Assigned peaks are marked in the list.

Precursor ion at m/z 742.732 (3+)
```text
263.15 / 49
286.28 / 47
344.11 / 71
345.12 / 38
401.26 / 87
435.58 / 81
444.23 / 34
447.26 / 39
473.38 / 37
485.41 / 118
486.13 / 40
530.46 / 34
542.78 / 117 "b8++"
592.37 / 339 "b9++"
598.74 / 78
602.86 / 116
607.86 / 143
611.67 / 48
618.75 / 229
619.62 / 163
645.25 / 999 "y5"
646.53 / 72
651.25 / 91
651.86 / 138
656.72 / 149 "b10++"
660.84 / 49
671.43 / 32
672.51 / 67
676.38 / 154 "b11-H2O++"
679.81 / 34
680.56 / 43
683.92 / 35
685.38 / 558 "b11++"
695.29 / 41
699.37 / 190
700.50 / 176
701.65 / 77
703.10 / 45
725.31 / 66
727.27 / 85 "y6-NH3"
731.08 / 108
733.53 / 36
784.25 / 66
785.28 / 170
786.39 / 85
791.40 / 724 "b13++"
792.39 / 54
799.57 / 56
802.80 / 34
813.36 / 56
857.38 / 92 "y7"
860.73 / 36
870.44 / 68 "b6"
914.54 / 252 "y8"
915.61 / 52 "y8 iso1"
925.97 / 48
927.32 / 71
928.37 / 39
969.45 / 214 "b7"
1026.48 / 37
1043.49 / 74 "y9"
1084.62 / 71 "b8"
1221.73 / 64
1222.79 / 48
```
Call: (tmt)-PWNTAAVDVEGLVPLMER
Reliability: very high
Modified residues: a TMT 6/10/11-plex tag on the N-terminus; Monoisotopic mass: 2225.1717 Da; Bonds covered: 7 of 17; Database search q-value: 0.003; Measured neutral mass: 2225.174 Da; Order not shown by the fragments: P1-A6, L12-V13, P14-R18

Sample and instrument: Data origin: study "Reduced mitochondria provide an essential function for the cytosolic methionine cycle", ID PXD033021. Organism of origin: Paratrimastix pyriformis. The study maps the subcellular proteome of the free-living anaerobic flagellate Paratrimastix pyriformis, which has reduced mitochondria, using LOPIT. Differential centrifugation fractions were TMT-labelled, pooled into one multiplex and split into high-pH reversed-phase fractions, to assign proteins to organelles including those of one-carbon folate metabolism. Sample conditions: material: cells; tmt channels: differential centrifugation subcellular fractions (LOPIT). The peptides come from proteins digested with trypsin. Peptides were fragmented with CID and the spectra were recorded on Orbitrap Fusion. Fragment masses are of low resolution, good to about 0.5 m/z.